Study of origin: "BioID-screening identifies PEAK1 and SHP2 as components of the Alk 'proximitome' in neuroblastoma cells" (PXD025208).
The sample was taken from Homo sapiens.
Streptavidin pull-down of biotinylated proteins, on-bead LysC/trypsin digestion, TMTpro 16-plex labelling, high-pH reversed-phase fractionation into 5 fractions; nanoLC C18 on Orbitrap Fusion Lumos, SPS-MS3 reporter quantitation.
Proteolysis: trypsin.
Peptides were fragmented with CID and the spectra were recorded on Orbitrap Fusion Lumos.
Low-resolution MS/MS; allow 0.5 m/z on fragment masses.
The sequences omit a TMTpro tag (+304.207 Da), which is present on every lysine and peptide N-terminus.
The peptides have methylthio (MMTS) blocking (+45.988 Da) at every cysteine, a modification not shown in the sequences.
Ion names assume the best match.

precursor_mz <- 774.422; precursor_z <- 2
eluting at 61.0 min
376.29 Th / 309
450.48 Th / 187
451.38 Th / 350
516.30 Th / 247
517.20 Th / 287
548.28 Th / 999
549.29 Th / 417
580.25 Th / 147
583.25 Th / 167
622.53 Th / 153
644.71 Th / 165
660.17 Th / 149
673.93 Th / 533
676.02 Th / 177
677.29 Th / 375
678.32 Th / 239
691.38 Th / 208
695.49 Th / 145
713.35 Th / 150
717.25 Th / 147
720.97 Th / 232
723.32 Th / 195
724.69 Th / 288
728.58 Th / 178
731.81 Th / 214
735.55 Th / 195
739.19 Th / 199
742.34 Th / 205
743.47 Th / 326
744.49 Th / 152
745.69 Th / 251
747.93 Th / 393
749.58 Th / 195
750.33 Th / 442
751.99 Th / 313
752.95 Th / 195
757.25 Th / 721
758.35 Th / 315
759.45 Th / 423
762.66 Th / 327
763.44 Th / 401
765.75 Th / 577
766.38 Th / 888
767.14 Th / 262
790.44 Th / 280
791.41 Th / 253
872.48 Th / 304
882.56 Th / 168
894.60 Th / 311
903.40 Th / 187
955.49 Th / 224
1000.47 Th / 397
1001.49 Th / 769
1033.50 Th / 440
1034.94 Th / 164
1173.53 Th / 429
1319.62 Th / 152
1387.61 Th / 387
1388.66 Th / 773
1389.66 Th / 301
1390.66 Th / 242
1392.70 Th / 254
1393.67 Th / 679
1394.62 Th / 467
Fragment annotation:
548.28 → b3
765.75 → prec-H2O 2+
549.29 → b3 isotope
1000.47 → y8
677.29 → b4
758.35 → y6
376.29 → b1
790.44 → b5
516.30 → y4
903.40 → b6
Sequence: AGDEILEINNR (0.90)
Modifications: only the fixed ones
Molecular formula: C59[13C]7H111N17[15N]2O23
Monoisotopic mass: 1546.8276 Da
Share of listed intensity explained: 20%
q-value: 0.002
Protein's organism: Homo sapiens
Observed mass: 1546.829 Da
Order not shown by the fragments: G2-D3, I8-R11